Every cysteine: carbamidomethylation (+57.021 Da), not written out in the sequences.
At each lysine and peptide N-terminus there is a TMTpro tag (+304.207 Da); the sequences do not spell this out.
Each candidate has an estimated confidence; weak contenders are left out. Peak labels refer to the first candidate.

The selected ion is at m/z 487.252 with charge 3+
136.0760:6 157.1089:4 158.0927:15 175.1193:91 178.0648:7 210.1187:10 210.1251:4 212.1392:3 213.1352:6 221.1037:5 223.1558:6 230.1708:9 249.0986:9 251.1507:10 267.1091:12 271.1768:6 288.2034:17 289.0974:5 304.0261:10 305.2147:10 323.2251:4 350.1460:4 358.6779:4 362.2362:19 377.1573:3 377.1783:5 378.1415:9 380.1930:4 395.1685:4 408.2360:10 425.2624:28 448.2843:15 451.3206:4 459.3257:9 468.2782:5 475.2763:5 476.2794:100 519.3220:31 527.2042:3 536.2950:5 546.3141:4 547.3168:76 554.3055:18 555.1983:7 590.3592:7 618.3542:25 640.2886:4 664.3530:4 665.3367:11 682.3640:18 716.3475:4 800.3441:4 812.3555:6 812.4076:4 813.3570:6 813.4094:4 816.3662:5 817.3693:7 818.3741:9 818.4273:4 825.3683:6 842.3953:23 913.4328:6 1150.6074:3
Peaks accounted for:
* 175.1193 = y1 +R
* 288.2034 = y2 +L
* 425.2624 = y3 +H
* 213.1352 = y3^2+
* 554.3055 = y4 +E
* 682.3640 = y5 +Q
* 842.3953 = y6 +C
* 913.4328 = y7 +A
* 362.2362 = b1 +G
* 476.2794 = b2 +N
* 547.3168 = b3 +A
* 618.3542 = b4 +A
* 157.1089 = y1-18
* 158.0927 = y1-17
* 271.1768 = y2-17
* 408.2360 = y3-17
* 536.2950 = y4-18
* 664.3530 = y5-18
* 665.3367 = y5-17
* 825.3683 = y6-17
* 448.2843 = a2
* 519.3220 = a3
* 590.3592 = a4
* 223.1558 = int. HL-28
* 249.0986 = int. EH-18
* 251.1507 = int. HL
* 267.1091 = int. EH
* 289.0974 = int. CQ
* 377.1573 = int. QEH-18
* 380.1930 = int. EHL
* 395.1685 = int. QEH
* 555.1983 = int. CQEH
* 305.2147 = cleaved tag
Leading candidate: GNAACQEHLR
Confidence: 99%
Other contenders: none
Modified residues: only the fixed ones | Monoisotopic mass: 1458.7322 Da | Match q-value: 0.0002 | Measured neutral mass: 1458.734 Da

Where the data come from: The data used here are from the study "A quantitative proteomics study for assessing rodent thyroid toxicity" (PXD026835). Organism: Rattus norvegicus. Sample conditions: strain: Wistar (RjHan:WI), male; material: liver; fraction: 1. The protein sample was treated with trypsin for digestion. Instrument: Q Exactive HF; fragmentation: HCD.